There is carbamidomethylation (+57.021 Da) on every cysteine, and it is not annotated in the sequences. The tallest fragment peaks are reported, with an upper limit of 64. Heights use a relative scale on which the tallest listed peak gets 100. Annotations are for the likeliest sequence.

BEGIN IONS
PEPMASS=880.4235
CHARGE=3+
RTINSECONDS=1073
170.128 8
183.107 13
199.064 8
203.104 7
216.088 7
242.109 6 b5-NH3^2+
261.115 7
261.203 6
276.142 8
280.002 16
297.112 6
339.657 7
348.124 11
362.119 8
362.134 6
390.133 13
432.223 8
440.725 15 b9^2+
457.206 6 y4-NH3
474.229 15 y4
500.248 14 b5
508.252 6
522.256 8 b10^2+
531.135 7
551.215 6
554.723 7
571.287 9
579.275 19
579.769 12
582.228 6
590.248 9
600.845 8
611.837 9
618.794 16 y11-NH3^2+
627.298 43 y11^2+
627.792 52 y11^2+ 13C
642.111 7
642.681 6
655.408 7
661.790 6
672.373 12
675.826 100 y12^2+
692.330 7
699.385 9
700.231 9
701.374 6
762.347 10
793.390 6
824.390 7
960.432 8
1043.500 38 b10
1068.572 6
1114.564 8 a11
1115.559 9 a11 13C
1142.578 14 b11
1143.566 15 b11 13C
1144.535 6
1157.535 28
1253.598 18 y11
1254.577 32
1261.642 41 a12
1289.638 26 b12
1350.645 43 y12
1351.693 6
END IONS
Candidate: ASNARPPSVYVFPPPTEQLNGNQR (90%)
Formula: C116H179N35O36; Monoisotopic mass: 2638.3252 Da; Share of listed intensity explained: 54%; Bond coverage: 7 of 23; Observed mass: 2638.249 Da

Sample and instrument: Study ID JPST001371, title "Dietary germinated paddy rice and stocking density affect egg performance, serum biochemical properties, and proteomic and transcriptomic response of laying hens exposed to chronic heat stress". The sample analysed here came from Gallus gallus. The sample: strain: Hy-line Brown; material: serum; heat stress: chronic cyclic 27-35 °C; method: nanoLC-MS/MS Q-TOF positive mode. The enzyme used for digestion was trypsin.